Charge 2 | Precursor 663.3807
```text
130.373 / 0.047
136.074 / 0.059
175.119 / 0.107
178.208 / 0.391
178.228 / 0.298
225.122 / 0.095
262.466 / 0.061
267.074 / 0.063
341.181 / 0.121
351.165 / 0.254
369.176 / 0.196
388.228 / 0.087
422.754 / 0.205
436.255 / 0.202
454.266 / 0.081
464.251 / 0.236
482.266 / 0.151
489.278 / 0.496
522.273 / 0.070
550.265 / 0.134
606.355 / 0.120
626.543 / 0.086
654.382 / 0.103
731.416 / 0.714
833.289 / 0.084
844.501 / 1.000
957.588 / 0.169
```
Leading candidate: (-17.03)-QLGSILK(+114.04)TNVR (confidence 0.99)
PTMs: cyclisation to pyroglutamate on the N-terminus and a diglycine remnant of ubiquitin on K7
Elemental formula: C57H100N18O18
Error: +0.4 ppm
Intensity explained: 71%
Protein's organism: Homo sapiens
Peak identities: 175.119 [y1]; 388.228 [y3]; 489.278 [y4]; 731.416 [y5]; 844.501 [y6]; 422.754 [y6^2]; 957.588 [y7]; 225.122 [b2]; 369.176 [b4]; 482.266 [b5]; 351.165 [b4-18]; 464.251 [b5-18]; 341.181 [a4]; 454.266 [a5]; 654.382 [parent-18^2]

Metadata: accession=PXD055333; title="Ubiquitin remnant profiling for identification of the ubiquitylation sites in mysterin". Biological source: Homo sapiens. Sample details: strain: HEK293T; material: cells; genotype: mysterin RZ finger mutant (H4509A) overexpression; extract: K-ε-GG ubiquitin remnant peptide enrichment. Enzymatic digestion was performed using trypsin. Recorded with HCD fragmentation (instrument: Orbitrap Fusion Lumos).